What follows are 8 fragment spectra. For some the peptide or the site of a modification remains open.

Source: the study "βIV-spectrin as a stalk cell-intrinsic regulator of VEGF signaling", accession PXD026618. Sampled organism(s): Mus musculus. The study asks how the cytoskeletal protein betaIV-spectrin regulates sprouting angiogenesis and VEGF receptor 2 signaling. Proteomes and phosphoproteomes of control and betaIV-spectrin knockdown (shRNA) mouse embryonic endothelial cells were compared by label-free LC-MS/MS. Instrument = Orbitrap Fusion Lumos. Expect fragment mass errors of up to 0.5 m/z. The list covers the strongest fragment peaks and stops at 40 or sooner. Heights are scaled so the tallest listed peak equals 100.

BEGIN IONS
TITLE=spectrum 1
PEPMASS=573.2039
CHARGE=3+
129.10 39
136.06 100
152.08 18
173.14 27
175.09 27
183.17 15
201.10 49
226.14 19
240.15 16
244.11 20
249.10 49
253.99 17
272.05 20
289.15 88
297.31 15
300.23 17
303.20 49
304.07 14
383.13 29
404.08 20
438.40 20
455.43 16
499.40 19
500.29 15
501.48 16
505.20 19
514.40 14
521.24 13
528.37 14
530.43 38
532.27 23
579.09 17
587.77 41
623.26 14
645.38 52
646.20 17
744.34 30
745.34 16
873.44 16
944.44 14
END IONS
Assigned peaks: immonium Y (136.06), y2++ (152.08), y1 (175.09), a2 (249.10), y2 (303.20), y7++ (404.08), y8-H3PO4++ (438.40), y4 (505.20), b5-H3PO4 (532.27), y10-H3PO4++ (579.09)
Best match: LYADS[+79.9663]DS[+79.9663]GEDSDKR
ID confidence: 65%
Not ruled out: LYADS[+79.9663]DSGEDS[+79.9663]DKR 20%; LY[+79.9663]ADSDS[+79.9663]GEDSDKR 5%
The doubt is over which residue is modified.

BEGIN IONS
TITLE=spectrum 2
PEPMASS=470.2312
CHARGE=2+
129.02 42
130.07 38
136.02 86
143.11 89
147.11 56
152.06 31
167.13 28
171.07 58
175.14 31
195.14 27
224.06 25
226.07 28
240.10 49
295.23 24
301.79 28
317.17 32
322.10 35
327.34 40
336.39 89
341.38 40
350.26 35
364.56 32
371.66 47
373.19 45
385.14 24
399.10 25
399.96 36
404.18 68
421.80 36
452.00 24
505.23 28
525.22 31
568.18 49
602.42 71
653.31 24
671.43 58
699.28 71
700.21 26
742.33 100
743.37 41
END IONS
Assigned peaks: y1-H2O (129.02), a2 (143.11), y1 (147.11), b2 (171.07), b3-H3PO4 (240.10), y6++ (301.79), y3 (317.17), y7++ (385.14), y4 (404.18), y5 (505.23), b6-H3PO4 (525.22), y6 (602.42), y7-H3PO4 (671.43), y8-H3PO4 (742.33), y8-H3PO4 13C (743.37)
Best match: VAS[+79.9663]PTSGLK
ID confidence: 99%
Monoisotopic mass: 938.4474 Da; Precursor mass error: +0.5 ppm; Backbone bonds with an ion: 6 of 8; Residues whose order the peaks leave open: V1-A2, G7-L8

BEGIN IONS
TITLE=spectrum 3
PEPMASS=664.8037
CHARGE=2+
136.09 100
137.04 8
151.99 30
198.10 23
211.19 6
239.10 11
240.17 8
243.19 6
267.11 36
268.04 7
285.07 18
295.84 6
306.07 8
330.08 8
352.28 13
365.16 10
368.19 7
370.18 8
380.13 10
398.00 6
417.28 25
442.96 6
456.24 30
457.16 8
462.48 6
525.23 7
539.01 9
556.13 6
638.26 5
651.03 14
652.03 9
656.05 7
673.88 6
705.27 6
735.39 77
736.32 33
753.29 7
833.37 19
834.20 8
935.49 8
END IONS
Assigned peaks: b3-H3PO4 (198.10), a2 (211.19), b2 (239.10), b4-H3PO4 (285.07), b3 (295.84), b4-H2O (365.16), y7-H3PO4++ (368.19), b5-H3PO4 (398.00), y7++ (417.28), y4 (456.24), y4 13C (457.16), y5-H3PO4 (525.23), y6-H3PO4 (638.26), y7-H3PO4 (735.39), y6 (736.32), y7 (833.37), y7 13C (834.20), y9-H3PO4 (935.49)
Best match: S[+79.9663]AGSIPLS[+79.9663]PLAR
ID confidence: 98%
Monoisotopic mass: 1327.5938 Da; Precursor mass error: -0.7 ppm; Backbone bonds with an ion: 5 of 11; Residues whose order the peaks leave open: S1-A2, S4-I5, L7-S8, P9-R12

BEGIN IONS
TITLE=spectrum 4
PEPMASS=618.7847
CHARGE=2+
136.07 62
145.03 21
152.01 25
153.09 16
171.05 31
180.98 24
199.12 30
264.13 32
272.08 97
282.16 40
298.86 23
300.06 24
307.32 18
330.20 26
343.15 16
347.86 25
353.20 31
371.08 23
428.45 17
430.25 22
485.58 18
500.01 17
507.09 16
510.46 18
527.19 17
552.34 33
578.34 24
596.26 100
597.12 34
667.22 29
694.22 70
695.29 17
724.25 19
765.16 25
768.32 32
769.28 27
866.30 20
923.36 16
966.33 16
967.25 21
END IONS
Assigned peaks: a2 (145.03), y2 (272.08), a4 (343.15), b4 (371.08), y6-H3PO4 (596.26), y7-H3PO4 (667.22), y6 (694.22), y6 13C (695.29), y7 (765.16), y8-H3PO4 (768.32), y8 (866.30), y10-H3PO4 (966.33), y9 (967.25)
Best match: ATPTTAPGTS[+79.9663]PR
ID confidence: 95%
Monoisotopic mass: 1235.5547 Da; Precursor mass error: +0.1 ppm; Backbone bonds with an ion: 5 of 11; Residues whose order the peaks leave open: A1-P3, P7-S10, P11-R12

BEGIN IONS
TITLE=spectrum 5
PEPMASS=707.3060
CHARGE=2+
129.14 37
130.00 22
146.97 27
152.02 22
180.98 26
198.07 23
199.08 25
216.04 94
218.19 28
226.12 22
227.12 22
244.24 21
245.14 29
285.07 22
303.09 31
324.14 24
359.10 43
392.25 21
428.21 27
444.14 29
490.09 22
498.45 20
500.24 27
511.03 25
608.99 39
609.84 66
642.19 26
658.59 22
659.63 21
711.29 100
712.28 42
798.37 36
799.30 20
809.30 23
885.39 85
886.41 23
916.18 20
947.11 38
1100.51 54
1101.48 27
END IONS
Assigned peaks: b2-H2O (198.07), b2-NH3 (199.08), b2 (216.04), y2-H2O (244.24), y2-NH3 (245.14), b3-H2O (285.07), b3 (303.09), y3 (359.10), y4-H3PO4 (428.21), a5 (490.09), b5-H2O (500.24), precursor-H3PO4++ (658.59), y7-H3PO4 (711.29), y6 (712.28), y8-H3PO4 (798.37), y8-H3PO4 13C (799.30), y7 (809.30), y9-H3PO4 (885.39), y9-H3PO4 13C (886.41), y11-H3PO4 (1100.51), y11-H3PO4 13C (1101.48)
Best match: SQSQSSPSVS[+79.9663]PSR
ID confidence: 95%
Monoisotopic mass: 1412.5933 Da; Precursor mass error: +2.9 ppm; Backbone bonds with an ion: 5 of 12; Residues whose order the peaks leave open: S1-Q2, Q4-S6, S8-S10, P11-R13

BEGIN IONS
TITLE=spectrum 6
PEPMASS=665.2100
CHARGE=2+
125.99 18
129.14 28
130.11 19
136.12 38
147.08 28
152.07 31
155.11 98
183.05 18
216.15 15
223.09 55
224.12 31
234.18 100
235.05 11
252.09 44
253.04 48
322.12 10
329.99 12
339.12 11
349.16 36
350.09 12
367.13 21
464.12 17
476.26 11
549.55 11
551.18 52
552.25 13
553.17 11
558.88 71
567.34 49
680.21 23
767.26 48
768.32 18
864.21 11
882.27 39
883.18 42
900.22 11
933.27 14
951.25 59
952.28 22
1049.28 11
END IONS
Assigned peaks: none
Best match: unknown

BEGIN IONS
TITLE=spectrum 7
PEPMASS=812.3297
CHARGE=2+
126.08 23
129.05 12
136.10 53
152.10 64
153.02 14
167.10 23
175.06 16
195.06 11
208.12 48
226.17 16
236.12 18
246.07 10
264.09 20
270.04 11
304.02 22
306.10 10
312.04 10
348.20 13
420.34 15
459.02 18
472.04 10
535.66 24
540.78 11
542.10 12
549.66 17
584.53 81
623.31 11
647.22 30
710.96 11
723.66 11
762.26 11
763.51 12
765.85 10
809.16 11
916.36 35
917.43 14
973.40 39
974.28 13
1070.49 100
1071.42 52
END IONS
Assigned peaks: y1 or a2 (175.06), y2 (304.02), y10++ (535.66), y11++ (584.53), y5 (647.22), y6 (762.26), precursor-H3PO4++ (763.51), y8 (916.36), y8 13C (917.43), y9 (973.40), y9 13C (974.28), y10 (1070.49), y10 13C (1071.42)
Best match: DSSS[+79.9663]PPGPGDLTEER
ID confidence: 65%
Not ruled out: DSS[+79.9663]SPPGPGDLTEER 20%; DS[+79.9663]SSPPGPGDLTEER 10%
The doubt is over which residue is modified.

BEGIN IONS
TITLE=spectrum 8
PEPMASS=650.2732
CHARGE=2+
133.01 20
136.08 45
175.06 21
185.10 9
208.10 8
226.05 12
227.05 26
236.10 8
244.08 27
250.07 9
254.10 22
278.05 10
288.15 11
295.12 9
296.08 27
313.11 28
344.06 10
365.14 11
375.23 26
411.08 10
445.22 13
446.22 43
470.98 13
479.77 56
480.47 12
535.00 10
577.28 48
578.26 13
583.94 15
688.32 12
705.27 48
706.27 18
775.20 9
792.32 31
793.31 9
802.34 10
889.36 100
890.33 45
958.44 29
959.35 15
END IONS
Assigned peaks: none
Best match: unassigned